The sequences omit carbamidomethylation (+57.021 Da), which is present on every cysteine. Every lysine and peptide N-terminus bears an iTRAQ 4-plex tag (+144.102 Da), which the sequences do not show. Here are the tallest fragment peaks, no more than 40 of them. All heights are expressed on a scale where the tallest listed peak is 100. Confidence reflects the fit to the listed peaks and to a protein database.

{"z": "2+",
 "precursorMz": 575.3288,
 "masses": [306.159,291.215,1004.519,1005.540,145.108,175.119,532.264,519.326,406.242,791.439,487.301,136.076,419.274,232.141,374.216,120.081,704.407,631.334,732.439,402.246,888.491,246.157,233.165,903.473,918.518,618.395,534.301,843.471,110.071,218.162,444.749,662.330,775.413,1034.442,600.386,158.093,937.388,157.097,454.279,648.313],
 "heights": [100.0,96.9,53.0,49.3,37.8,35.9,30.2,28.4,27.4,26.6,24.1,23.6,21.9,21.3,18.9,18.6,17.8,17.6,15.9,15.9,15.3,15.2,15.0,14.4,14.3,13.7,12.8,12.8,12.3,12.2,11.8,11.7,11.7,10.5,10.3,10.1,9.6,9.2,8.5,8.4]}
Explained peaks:
ion	m/z
y1	291.22
y2	406.24
y3	519.33
y4	618.40
y5	732.44
y6	918.52
b1	232.14
b3	532.26
b4	631.33
y4-H2O	600.39
cleaved tag	145.11
Proposed peptides:
1. SWNVIDK | almost certain
Chemical formula: C47[13C]6H84N12[15N]2O14
Calculated monoisotopic mass: 1148.6433 Da
Bonds covered: 6 of 6
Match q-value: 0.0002
From protein: Lysosomal Pro-X carboxypeptidase (Prcp, Q7TMR0)
Protein positions: 238-244
Protein's organism: Mus musculus
Residues the ladder does not order: none

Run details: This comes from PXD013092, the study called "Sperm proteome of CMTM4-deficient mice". The biological material was derived from Mus musculus. The sample: material: sperm; itraq mix: Cmtm4 knockout and wild type. Proteins were cut into peptides with trypsin. The experiment used Q Exactive as its mass spectrometer.